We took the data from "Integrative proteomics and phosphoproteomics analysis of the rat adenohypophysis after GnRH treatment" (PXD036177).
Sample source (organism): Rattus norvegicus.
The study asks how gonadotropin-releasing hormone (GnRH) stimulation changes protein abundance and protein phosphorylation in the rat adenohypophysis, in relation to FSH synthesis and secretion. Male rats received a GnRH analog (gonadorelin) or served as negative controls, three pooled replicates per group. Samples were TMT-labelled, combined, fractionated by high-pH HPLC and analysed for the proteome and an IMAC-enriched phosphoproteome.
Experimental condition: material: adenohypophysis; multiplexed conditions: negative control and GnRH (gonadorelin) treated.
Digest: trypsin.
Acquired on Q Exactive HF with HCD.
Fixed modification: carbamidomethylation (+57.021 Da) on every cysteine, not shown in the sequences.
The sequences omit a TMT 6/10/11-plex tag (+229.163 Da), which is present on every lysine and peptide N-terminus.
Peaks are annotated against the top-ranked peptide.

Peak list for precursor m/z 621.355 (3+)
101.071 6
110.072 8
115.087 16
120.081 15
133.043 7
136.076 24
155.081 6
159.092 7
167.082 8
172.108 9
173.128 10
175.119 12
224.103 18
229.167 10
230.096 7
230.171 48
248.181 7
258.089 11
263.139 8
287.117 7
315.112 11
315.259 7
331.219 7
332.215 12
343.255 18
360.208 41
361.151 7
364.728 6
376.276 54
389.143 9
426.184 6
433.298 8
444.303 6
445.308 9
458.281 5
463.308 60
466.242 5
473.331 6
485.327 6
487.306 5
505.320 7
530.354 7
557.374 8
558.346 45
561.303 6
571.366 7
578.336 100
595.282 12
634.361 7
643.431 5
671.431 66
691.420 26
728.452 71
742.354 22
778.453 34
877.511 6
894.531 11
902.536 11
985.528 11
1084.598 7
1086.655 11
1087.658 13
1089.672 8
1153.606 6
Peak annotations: y1+ +K at 376.28, y2+ +S at 463.31, y3+ +N(deam) at 578.34, y4+ +L at 691.42, y5+ +S at 778.45, b1+ +I at 343.26, b3+ +SG at 487.31, b4+ +A at 558.35, b5+ +I at 671.43, b6+ +G at 728.45, b8+ +PC at 985.53, b9+ +V at 1084.60, y3-NH3+ at 561.30, a1+ at 315.26, a4+ at 530.35, a5+ at 643.43, internal GP at 155.08, internal PC-CO at 230.10, internal PC at 258.09, internal GPC at 315.11, imm(C(cam)) at 133.04, cleaved tag at 230.17
Best candidate: ISGAIGPCVSLN(deam)SK [0.99]
Monoisotopic mass: 1861.0385 Da
Backbone bonds with an ion: 11 of 13
Protein: Protein transport protein SEC23 (Sec23a, F7F6X6)
Taxon: Rattus norvegicus
Precursor neutral mass: 1861.043 Da